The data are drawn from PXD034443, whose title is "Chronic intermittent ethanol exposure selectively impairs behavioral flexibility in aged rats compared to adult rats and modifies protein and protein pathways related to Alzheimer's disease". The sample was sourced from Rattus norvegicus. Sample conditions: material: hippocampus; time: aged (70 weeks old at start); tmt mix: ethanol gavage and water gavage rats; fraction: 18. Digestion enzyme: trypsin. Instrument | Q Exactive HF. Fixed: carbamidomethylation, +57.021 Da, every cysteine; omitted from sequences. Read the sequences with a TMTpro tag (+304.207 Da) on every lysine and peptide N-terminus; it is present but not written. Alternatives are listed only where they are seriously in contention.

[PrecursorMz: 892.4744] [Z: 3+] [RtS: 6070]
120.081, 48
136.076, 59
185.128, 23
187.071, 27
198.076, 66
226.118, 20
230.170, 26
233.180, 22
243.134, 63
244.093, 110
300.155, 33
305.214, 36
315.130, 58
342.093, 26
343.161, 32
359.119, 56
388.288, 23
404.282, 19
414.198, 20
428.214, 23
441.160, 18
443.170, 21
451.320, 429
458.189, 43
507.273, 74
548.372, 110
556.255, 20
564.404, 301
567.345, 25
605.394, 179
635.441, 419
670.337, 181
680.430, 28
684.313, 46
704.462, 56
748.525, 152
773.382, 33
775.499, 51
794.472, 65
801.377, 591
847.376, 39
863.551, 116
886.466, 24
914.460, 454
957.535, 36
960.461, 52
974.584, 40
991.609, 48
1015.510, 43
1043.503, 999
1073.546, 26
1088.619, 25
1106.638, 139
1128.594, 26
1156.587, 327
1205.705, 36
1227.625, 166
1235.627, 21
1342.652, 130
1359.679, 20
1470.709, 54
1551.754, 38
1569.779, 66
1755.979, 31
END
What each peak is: 451.320 [y1 +K], 564.404 [y2 +L], 635.441 [y3 +A], 748.525 [y4 +I], 863.551 [y5 +D], 991.609 [y6 +Q], 1106.638 [y7 +D], 1205.705 [y8 +V], 507.273 [b2 +SD], 670.337 [b3 +Y], 801.377 [b4 +M], 914.460 [b5 +L], 1043.503 [b6 +E], 1156.587 [b7 +I], 1227.625 [b8 +A], 1342.652 [b9 +D], 1470.709 [b10 +Q], 1569.779 [b11 +V], 974.584 [y6-NH3], 1088.619 [y7-H2O], 1551.754 [b11-H2O], 773.382 [a4], 1015.510 [a6], 1128.594 [a7], 886.466 [p-H2O^3], 185.128 [internal IA], 187.071 [internal AD], 243.134 [internal LE], 244.093 [internal DQ], 300.155 [internal IAD], 315.130 [internal ADQ], 343.161 [internal DQV], 359.119 [internal DQD], 414.198 [internal ADQV], 428.214 [internal IADQ], 458.189 [internal DQVD], 136.076 [Y immonium], 305.214 [intact tag]
Sequences that fit:
1. SDYMLEIADQVDQDIALK	99%
Mods: only the fixed ones | Calculated mass: 2674.4021 Da | Error: -0.3 ppm | Matched intensity: 83% | Source protein: Focal adhesion kinase 1 (Ptk2, O35346) | Species: Rattus norvegicus | Stretches of unproven order: S1-D2